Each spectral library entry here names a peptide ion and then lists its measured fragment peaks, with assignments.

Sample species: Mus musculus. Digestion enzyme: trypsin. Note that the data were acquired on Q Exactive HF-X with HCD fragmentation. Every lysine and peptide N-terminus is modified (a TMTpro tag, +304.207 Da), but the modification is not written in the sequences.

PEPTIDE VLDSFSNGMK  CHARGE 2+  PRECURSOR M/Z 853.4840
110.072	999	?
120.082	291	imm. F
136.072	66	?
136.077	255	?
138.067	63	?
169.135	67	?
176.161	95	?
179.171	119	?
230.172	363	?
233.130	168	?
233.181	355	?
233.189	119	?
257.142	89	?
261.125	111	?
265.132	67	?
267.111	61	?
278.185	125	?
285.136	151	?
302.332	81	?
305.218	406	whole tag
323.229	133	?
334.189	148	?
376.290	409	a1
382.155	82	?
388.290	107	?
400.164	112	?
404.286	999	b1
412.203	69	?
442.277	316	?
451.323	676	y1
503.356	108	?
517.371	271	b2
555.363	147	?
582.366	152	y2
596.290	89	?
632.399	757	b3
639.387	356	y3
668.451	85	?
701.426	62	b4-18
719.431	259	b4
736.407	87	y4-17
753.431	217	y4
838.507	137	a5
840.463	330	y5
844.974	73	prec-17(2+)
866.500	201	b5
913.431	69	?
925.544	62	a6
953.530	125	b6
987.531	101	y6
1067.581	138	b7
1074.566	325	y7
1124.600	209	b8
1189.598	135	y8
1255.641	117	b9
1302.681	213	y9
1401.757	77	?
1473.794	66	?
1526.815	62	?
1527.796	158	?
1530.812	69	?
1543.827	139	?
1544.821	566	?
1547.829	258	?
Confidence in the match: 99%

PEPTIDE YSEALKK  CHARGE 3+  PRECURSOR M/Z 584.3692
110.072	163	?
120.081	76	?
136.076	117	imm. Y
175.119	109	?
179.170	161	?
211.395	162	?
230.115	60	?
233.181	486	?
242.151	93	?
302.663	71	?
305.216	234	whole tag
342.212	162	?
377.733	95	?
388.292	136	?
440.284	122	a1
442.278	77	?
451.323	442	y1
468.280	252	b1
470.276	61	?
555.317	72	b2
564.336	201	?
598.392	120	?
604.311	70	?
642.416	189	y6(2+)
683.423	61	?
684.357	259	b3
691.338	205	?
697.466	60	?
721.496	151	?
723.485	128	?
723.954	86	?
755.394	242	b4
759.478	67	?
759.964	125	?
786.485	72	?
786.971	129	?
790.406	126	?
794.493	64	?
794.989	988	?
795.981	999	?
831.456	114	?
834.591	82	?
849.476	85	?
868.478	221	b5
905.626	61	?
907.617	75	?
1121.694	98	?
1123.689	101	?
1138.653	180	?
1140.640	130	?
1193.670	67	?
1283.843	64	?
1285.772	82	?
1355.812	97	?
1358.803	114	?
1408.838	64	?
1409.814	104	?
1412.793	111	?
1426.831	918	?
1428.819	417	?
1430.814	788	?
1436.852	65	?
1454.845	95	?
1458.828	68	?
Confidence in the match: 99%